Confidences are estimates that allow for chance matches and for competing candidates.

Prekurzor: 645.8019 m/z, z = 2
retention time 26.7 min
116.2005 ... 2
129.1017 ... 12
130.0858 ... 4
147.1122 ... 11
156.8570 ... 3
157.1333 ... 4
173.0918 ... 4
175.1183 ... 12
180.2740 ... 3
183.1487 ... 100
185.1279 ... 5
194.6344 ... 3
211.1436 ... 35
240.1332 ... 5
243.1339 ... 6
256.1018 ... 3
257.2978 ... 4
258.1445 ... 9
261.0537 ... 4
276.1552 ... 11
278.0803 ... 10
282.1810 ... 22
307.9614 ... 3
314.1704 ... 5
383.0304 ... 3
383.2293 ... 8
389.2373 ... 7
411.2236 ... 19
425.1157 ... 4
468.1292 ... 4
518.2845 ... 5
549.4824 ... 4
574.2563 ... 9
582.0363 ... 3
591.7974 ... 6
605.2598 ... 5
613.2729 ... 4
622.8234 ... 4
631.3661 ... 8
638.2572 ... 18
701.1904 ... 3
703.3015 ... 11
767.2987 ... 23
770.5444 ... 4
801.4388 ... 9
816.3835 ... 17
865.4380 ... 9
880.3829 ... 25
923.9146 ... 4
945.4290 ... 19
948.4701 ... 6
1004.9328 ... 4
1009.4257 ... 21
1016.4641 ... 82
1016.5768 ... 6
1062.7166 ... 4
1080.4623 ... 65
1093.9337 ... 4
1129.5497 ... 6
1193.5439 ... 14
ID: PIAEIESNM[Oxidation]DR (confident, 99%)
Modified residues: oxidation on M9
Chemical formula: C52H87N15O21S
Bond coverage: 7 of 10
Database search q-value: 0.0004
Taxon: Flavobacterium johnsoniae
Ion assignments:
y1 175.1183
y5 638.2572
y6 767.2987
y7 880.3829
y8 1009.4257
y9 1080.4623
y10 1193.5439
b2 211.1436
b3 282.1810
b4 411.2236
y5-CH4SO 574.2563
y6-CH4SO 703.3015
y7-CH4SO 816.3835
y8-CH4SO 945.4290
y9-CH4SO 1016.4641
y10-CH4SO 1129.5497
a2 183.1487
a4 383.2293
IA-CO internal 157.1333
IA internal 185.1279
EI internal 243.1339
IAE internal 314.1704

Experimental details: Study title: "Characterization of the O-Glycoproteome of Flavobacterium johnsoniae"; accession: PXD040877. The sample derives from Flavobacterium johnsoniae UW101. The sample: strain: UW101; extract: SDS-PAGE gel bands, trypsin digest. The protease here was trypsin. Instrument of acquisition: Orbitrap Fusion Lumos.